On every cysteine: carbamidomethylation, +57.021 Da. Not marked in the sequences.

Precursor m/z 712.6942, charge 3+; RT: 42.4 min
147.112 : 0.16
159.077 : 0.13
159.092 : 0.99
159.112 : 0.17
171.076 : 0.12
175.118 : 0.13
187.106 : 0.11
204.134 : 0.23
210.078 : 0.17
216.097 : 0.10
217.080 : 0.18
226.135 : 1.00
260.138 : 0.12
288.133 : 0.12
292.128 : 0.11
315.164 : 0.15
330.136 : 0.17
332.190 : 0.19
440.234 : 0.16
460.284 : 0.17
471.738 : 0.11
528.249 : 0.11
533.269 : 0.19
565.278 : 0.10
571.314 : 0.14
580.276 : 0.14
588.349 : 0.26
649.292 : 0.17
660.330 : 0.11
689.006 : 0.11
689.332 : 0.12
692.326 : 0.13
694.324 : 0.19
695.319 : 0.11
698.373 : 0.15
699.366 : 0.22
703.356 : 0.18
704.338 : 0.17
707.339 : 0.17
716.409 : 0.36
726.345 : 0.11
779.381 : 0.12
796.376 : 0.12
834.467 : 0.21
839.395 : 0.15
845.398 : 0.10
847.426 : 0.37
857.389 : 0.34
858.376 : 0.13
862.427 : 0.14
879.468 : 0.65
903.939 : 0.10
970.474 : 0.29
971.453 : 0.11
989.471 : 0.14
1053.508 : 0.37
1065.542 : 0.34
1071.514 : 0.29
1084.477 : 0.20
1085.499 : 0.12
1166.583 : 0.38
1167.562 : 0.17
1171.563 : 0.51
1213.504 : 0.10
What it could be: none found
Measured neutral mass: 2135.061 Da

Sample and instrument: Sample organism: Mus musculus. Astrocyte polyribosome-associated proteins were identified by translating ribosome affinity purification (anti-GFP pull-down) from brains of BacTRAP mice expressing eGFP-tagged ribosomal protein L10a in astrocytes (Aldh1l1 promoter). Wild-type mouse brains processed the same way serve as negative controls; five biological replicates per genotype. Digestion was done with trypsin. MS instrument: Q Exactive HF | fragmentation: HCD.